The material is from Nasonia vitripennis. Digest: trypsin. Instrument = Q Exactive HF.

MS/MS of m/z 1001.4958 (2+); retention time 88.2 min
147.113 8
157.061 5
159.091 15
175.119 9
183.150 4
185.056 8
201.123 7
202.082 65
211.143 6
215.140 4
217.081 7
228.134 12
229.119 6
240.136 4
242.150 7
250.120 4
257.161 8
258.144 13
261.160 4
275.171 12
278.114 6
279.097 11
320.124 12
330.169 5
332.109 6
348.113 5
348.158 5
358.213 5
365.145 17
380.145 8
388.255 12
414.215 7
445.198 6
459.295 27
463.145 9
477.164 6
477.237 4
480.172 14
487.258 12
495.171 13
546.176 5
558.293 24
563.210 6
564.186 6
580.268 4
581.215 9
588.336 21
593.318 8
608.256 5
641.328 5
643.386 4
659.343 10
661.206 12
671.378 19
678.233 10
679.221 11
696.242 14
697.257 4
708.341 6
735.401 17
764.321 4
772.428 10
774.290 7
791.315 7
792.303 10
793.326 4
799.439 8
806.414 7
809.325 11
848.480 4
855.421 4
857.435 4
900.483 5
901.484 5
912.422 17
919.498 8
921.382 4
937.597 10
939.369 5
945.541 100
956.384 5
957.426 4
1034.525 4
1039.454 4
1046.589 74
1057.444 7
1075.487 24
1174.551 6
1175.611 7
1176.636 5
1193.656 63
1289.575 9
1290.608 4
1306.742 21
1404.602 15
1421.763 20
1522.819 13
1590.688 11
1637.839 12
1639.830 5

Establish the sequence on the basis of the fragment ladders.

Precursor at m/z 1001.4958 and 2+, hence neutral mass 2000.977 Da.

Stepping through the y ions from the C-terminus, beginning from water plus a proton (19.018):
y1 147.113: +128.095 = K
y2 275.171: +128.058 = Q
y3 388.255: +113.084 = L/I
y4 459.295: +71.040 = A
y5 588.336: +129.041 = E
y6 735.401: +147.065 = F
y7 848.480: +113.079 = L/I
y8 945.541: +97.061 = P
y9 1046.589: +101.048 = T
y10 1193.656: +147.067 = F
y11 1306.742: +113.086 = L/I
y12 1421.763: +115.021 = D
y13 1522.819: +101.056 = T
y14 1637.839: +115.020 = D
How far from the last y ion to MH+? 364.15 = an unresolved gap

b ions, from the N-terminus, starting at a proton (1.007):
b2 202.082: +201.075 = possibly N + S
b3 365.145: +163.063 = Y
b4 480.172: +115.027 = D
b5 581.215: +101.043 = T
b6 696.242: +115.027 = D
b7 809.325: +113.083 = L/I
b9 1057.444: +248.119 = possibly F + T

Together the steps give <201.075>YDTDLFTPLFEALQK, with each open stretch written as its mass. L = Leu or Ile.

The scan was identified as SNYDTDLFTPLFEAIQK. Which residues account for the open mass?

- SN: calculated 201.075, observed 201.075
The whole peptide comes to 2000.973 Da, against 2000.977 measured.

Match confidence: confident, 99%
Labelled peaks: [(147.113, "y1"), (183.150, "int PL-CO"), (185.056, "b2-NH3"), (201.123, "int DL-CO"), (202.082, "b2"), (211.143, "int PL"), (217.081, "int DT"), (229.119, "int DL"), (242.150, "int IQ"), (250.120, "int NY-CO"), (257.161, "y2-H2O"), (258.144, "y2-NH3"), (261.160, "int LF"), (275.171, "y2"), (278.114, "int NY"), (279.097, "int YD"), (332.109, "int DTD"), (348.113, "b3-NH3"), (358.213, "int PLF"), (365.145, "b3"), (380.145, "int YDT"), (388.255, "y3"), (459.295, "y4"), (463.145, "b4-NH3"), (477.237, "int TDLF"), (480.172, "b4"), (487.258, "int PLFE"), (495.171, "int YDTD"), (558.293, "int PLFEA"), (563.210, "b5-H2O"), (564.186, "b5-NH3"), (581.215, "b5"), (588.336, "y5"), (671.378, "int PLFEAI"), (678.233, "b6-H2O"), (679.221, "b6-NH3"), (696.242, "b6"), (735.401, "y6"), (791.315, "b7-H2O"), (792.303, "b7-NH3"), (809.325, "b7"), (848.480, "y7"), (939.369, "b8-NH3"), (945.541, "y8"), (1046.589, "y9"), (1057.444, "b9"), (1176.636, "y10-NH3"), (1193.656, "y10"), (1306.742, "y11"), (1421.763, "y12"), (1522.819, "y13"), (1637.839, "y14")]
Likely interfering peptide: INWWDDVYGFDMSSIR (2+), giving y1 175.119, b2 228.134, b3 414.215, y8 912.422, y9 1075.487, y10 1174.551, y11 1289.575, y12 1404.602, y13 1590.688